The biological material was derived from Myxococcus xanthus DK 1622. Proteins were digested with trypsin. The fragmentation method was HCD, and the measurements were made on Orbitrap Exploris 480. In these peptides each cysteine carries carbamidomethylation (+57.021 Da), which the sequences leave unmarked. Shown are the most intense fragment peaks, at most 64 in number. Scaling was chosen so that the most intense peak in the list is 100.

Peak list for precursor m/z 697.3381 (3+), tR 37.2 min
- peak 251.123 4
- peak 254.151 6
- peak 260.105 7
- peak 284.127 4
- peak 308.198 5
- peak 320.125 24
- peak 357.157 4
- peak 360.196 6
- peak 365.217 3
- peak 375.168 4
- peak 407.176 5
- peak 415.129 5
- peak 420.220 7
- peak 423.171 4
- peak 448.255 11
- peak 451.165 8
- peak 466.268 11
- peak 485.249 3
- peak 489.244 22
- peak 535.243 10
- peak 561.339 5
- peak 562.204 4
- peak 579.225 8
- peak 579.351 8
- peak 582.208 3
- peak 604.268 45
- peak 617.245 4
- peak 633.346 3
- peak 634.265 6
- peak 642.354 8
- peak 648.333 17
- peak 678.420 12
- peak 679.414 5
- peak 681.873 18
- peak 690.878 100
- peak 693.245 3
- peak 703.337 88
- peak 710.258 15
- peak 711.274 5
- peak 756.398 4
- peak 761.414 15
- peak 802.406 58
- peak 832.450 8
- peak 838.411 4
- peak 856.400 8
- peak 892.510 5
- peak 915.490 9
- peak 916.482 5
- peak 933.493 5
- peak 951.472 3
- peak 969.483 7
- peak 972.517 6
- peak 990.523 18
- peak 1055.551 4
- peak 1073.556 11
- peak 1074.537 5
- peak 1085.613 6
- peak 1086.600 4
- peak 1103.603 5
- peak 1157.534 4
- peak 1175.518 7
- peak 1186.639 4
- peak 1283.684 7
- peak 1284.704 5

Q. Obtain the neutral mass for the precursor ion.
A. In daltons, 2088.992, from (m/z − 1.00728) × 3.

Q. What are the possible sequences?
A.
1) GDFMQMPPLGTLVVDEQGR (confidence 99%)

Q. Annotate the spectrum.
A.
int. MQ: 260.105
int. PPL: 308.198
b3: 320.125
int. QMP: 357.157
y3: 360.196
int. PPLG: 365.217
int. FMQ: 407.176
a4: 423.171
b4: 451.165
int. PPLGT: 466.268
y4: 489.244
b5-NH3: 562.204
b5: 579.225
int. PPLGTL: 579.351
y5: 604.268
y12-H2O++: 633.346
y12++: 642.354
y13-H2O++: 681.873
y13++: 690.878
b6-NH3: 693.245
y6: 703.337
b6: 710.258
y14++: 756.398
y7: 802.406
y8: 915.490
y10-H2O: 1055.551
y10: 1073.556
b11: 1175.518
y11: 1186.639
y12: 1283.684